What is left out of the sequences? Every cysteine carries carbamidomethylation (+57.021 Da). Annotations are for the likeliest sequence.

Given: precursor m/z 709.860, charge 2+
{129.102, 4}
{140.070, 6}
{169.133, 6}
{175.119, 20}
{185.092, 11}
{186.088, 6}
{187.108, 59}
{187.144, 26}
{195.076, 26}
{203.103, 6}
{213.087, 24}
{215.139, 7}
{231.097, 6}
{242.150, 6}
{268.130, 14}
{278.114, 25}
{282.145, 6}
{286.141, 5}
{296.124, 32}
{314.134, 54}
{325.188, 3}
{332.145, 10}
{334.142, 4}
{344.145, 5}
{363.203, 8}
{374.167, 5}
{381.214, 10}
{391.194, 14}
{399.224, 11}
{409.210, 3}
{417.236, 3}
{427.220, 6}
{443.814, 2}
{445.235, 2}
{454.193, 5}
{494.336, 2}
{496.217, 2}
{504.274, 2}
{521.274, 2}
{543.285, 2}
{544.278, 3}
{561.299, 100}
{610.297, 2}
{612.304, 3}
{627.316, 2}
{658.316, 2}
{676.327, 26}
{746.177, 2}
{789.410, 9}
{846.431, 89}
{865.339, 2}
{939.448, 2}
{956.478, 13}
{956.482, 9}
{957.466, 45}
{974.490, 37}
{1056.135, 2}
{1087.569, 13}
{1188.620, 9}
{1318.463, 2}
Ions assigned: y1 +R 175.119, y3 +SE 391.194, y4 +L 504.274, y5 +G 561.299, y6 +D 676.327, y7 +L 789.410, y8 +G 846.431, y9 +Q 974.490, y10 +I 1087.569, y11 +T 1188.620, b2 +ET 231.097, b3 +T 332.145, y3-NH3 374.167, y5-H2O 543.285, y5-NH3 544.278, y6-H2O 658.316, y9-H2O 956.478, y9-NH3 957.466, b2-H2O 213.087, b3-H2O 314.134, b4-H2O 427.220, b6-H2O 612.304, a2 203.103, int QG 186.088, int TI-CO 187.144, int TI 215.139, int IQ 242.150, int GLD 286.141, int LDGL 399.224
Candidate: ETTIQGLDGLSER
Conf.: high
Other candidates: n/a
Modifications: none
Molecular formula: C58H99N17O24
Monoisotopic mass: 1417.7049 Da
Share of listed intensity explained: 68%
Bond coverage: 10 of 12
Protein: Fructose-bisphosphate aldolase B (Aldob, Q91Y97)
Order not shown by the fragments: E1-T2, S11-E12

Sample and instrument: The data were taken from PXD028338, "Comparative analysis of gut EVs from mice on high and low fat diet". Derived from Mus musculus. Small intestine cultured overnight in EV-depleted RPMI; EVs isolated from the conditioned medium by differential ultracentrifugation and sucrose cushion; FASP trypsin digestion; nano-LC C18 Orbitrap positive-mode data-dependent top-15 HCD MS/MS. Experimental condition: material: small intestine-derived extracellular vesicles; treatment: high-fat diet; extract: ultracentrifugation and sucrose cushion EV pellet. Cleaved with trypsin. Source instrument: Q Exactive HF.